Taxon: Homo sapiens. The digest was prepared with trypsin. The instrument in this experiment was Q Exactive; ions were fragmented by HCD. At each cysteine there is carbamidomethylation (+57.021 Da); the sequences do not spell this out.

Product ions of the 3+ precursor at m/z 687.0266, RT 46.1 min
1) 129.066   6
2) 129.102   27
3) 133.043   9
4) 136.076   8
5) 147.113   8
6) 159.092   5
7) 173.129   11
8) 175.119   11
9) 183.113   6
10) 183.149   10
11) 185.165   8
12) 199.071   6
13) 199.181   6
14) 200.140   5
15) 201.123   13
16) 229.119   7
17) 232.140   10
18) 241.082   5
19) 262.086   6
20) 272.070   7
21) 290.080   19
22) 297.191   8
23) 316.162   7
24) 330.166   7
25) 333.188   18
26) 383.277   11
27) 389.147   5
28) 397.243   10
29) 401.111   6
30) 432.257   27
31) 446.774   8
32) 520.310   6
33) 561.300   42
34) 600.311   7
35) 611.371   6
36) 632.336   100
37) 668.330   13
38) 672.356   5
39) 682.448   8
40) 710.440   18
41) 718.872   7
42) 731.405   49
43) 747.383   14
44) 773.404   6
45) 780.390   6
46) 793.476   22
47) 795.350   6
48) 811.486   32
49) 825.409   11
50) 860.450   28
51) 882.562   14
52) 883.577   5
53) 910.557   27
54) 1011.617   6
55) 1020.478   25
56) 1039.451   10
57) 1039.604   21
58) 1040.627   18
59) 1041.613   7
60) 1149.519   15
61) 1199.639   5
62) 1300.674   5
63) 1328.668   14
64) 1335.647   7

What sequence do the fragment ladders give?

A precursor at m/z 687.0266 with charge 3+ means a neutral mass of 2058.058 Da.

y ladder as read from the C-terminus, with water plus a proton (19.018) as the base:
y1 175.119: +156.101 = R
y2 232.140: +57.021 = G
y3 333.188: +101.048 = T
y4 432.257: +99.069 = V
y5 561.300: +129.043 = E
y6 632.336: +71.036 = A
y7 731.405: +99.069 = V
y8 860.450: +129.045 = E
y9 1020.478: +160.028 = C(+57.02)
y10 1149.519: +129.041 = E
Last y ion to MH+: 909.55 = a stretch of undetermined residues

The b ions, taken from the N-terminus, build up from a proton (1.007):
b ion 383.277: +382.270 = a stretch of undetermined residues
b ion 611.371: +228.094 = a mass that would fit D + L/I, or E + V, or M + P, or N + N
b ion 710.440: +99.069 = V
b ion 811.486: +101.046 = T
b ion 910.557: +99.071 = V
b ion 1039.604: +129.047 = E
b ion 1199.639: +160.035 = C(+57.02)
b ion 1328.668: +129.029 = E

Combined: [382.270 Da][228.094 Da]VTVECEVAEVTGR. These steps give only the mass of each gap.

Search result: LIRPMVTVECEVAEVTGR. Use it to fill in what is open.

382.270: LIR, 382.269 by calculation
228.094: PM, 228.093 by calculation
Its calculated mass is 2058.060 Da, and the precursor gives 2058.058.

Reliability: 99%
Assigned peaks: 632.336 is y6, 731.405 is y7, 561.300 is y5, 811.486 is b7, 860.450 is y8, 910.557 is b8, 432.257 is y4, 1020.478 is y9, 793.476 is b7-H2O, 1039.604 is b9, 290.080 is internal-EC, 333.188 is y3, 710.440 is b6, 1149.519 is y10, 1328.668 is b11, 882.562 is a8, 201.123 is internal-VT, 383.277 is b3, 175.119 is y1, 173.129 is internal-VT-CO, 232.140 is y2, 397.243 is b7-H2O++, 133.043 is imm C(cam), 682.448 is a6, 446.774 is b8-H2O++, 272.070 is internal-EC-H2O, 229.119 is internal-VE, 316.162 is y3-NH3, 330.166 is internal-TVE, 611.371 is b5, 199.181 is a2, 262.086 is internal-EC-CO, 183.113 is internal-VT-H2O, 1300.674 is a11, 389.147 is internal-VEC, 1199.639 is b10